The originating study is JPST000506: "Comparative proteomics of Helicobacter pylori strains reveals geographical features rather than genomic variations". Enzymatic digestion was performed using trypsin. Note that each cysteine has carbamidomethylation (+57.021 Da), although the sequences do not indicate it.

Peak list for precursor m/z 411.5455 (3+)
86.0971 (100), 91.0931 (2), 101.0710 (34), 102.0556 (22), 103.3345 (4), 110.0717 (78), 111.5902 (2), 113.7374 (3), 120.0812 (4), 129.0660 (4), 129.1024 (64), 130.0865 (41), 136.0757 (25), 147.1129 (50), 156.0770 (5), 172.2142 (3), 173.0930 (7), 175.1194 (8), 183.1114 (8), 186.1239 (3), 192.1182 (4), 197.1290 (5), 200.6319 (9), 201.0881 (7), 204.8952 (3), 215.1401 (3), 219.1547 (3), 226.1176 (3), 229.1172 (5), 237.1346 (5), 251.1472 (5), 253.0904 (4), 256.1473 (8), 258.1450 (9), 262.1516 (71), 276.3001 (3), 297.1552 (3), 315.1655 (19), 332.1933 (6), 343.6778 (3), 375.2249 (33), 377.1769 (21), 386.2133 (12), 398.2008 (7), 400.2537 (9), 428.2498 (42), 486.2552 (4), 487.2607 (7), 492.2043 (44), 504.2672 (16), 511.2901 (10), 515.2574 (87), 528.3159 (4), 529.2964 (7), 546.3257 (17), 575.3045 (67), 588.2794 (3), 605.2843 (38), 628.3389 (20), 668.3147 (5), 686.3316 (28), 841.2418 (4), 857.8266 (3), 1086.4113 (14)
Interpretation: RTQELLDDSR
Assignment confidence: near certain
Mods: none
Molecular formula: C49H85N17O20
Calculated monoisotopic mass: 1231.6157 Da
Precursor mass error: -0.8 ppm
Cleavages seen: 7 of 9
Annotation: Imm-L/I 86.10, Imm-Q 101.07, Imm-E 102.06, y1 175.12, y2 262.15, y3 377.18, b3 386.21, a4 487.26, y4 492.20, b4 515.26, y5 605.28, b5 628.34